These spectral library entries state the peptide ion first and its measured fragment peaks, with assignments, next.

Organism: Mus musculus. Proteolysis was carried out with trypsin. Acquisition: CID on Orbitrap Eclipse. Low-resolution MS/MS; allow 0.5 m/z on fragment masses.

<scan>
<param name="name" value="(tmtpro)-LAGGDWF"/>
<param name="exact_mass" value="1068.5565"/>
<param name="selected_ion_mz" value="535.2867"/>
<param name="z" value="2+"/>
<x>159.01 166.00 186.99 302.21 335.15 352.23 416.12 418.36 437.22 438.79 443.71 444.23 451.29 452.19 452.83 453.89 461.91 467.89 469.61 480.18 485.78 489.42 492.31 499.32 499.82 500.55 503.12 505.25 507.13 517.57 519.48 520.75 521.48 526.47 546.50 548.88 563.07 563.91 564.54 577.20 581.22 603.55 634.31 651.31 652.28 718.38 719.22 719.90 861.53 903.94 904.48 905.57 922.60</x>
<ab>9 9 2 1 3 10 1 12 1 35 10 2 5 2 100 3 2 2 4 1 3 12 1 1 23 4 2 2 2 6 2 1 2 27 2 1 1 2 1 2 6 4 2 2 7 50 5 1 3 2 46 3 1</ab>
<annotation>"immonium W" "y1" "" "" "y2-NH3" "y2" "" "b1" "" "" "" "" "" "" "" "" "" "" "" "" "" "b2" "" "" "" "" "" "" "" "" "" "" "" "parent-H2O^2+" "" "" "" "" "" "" "y5" "b4" "y6-H2O" "" "y6" "b5" "b5 M+1" "" "" "" "b6" "b6 M+1" ""</annotation>
</scan>
Match confidence: 99%

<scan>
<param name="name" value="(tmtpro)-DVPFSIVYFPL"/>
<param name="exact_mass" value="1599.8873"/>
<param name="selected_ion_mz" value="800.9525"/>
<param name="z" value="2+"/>
<x>228.80 229.22 229.77 283.03 313.17 342.02 376.21 451.43 457.68 473.38 473.96 482.22 496.51 518.26 518.73 519.57 531.96 533.52 539.42 552.67 564.65 610.33 612.68 613.30 613.94 614.36 626.34 638.41 639.83 650.10 673.01 678.41 679.13 687.00 688.41 689.34 691.12 694.03 694.91 695.60 718.44 719.49 734.40 735.39 737.18 740.01 740.65 745.76 747.55 756.43 757.39 760.37 763.25 763.70 764.30 765.74 768.19 772.69 775.10 779.88 783.18 786.96 791.44 792.50 814.78 832.66 838.76 848.22 850.38 853.43 865.53 880.45 885.17 904.78 917.43 923.46 934.03 939.73 962.02 963.67 967.62 1003.13 1013.66 1020.01 1062.50 1063.12 1063.78 1134.27 1196.87 1210.77 1225.64 1226.49 1346.23 1371.82 1372.86 1391.43 1462.83 1590.88</x>
<ab>1 11 1 1 2 1 5 2 1 4 3 2 2 3 1 3 25 2 9 1 2 1 1 100 5 2 1 2 1 1 4 4 2 52 2 2 2 1 3 3 2 1 3 4 2 2 3 2 2 3 2 2 5 3 3 2 1 1 4 4 4 2 3 1 1 3 1 1 2 1 1 1 2 1 2 1 1 2 3 6 1 2 3 3 21 2 2 1 2 1 9 2 1 1 71 1 2 1</ab>
<annotation>"" "y2" "" "" "" "" "y3" "" "" "" "" "" "" "" "" "b2" "" "" "y4" "" "" "" "" "" "" "" "" "y5" "" "" "" "" "" "" "" "" "" "" "" "" "" "" "" "a4" "" "" "" "" "" "" "" "" "" "b4" "" "" "" "" "" "" "" "" "" "" "" "b5-H2O" "" "" "" "" "" "" "" "" "" "" "" "" "" "b6" "" "" "" "" "b7" "" "" "" "" "" "b8" "b8 M+1" "" "" "b9" "" "" ""</annotation>
</scan>
Match confidence: 99%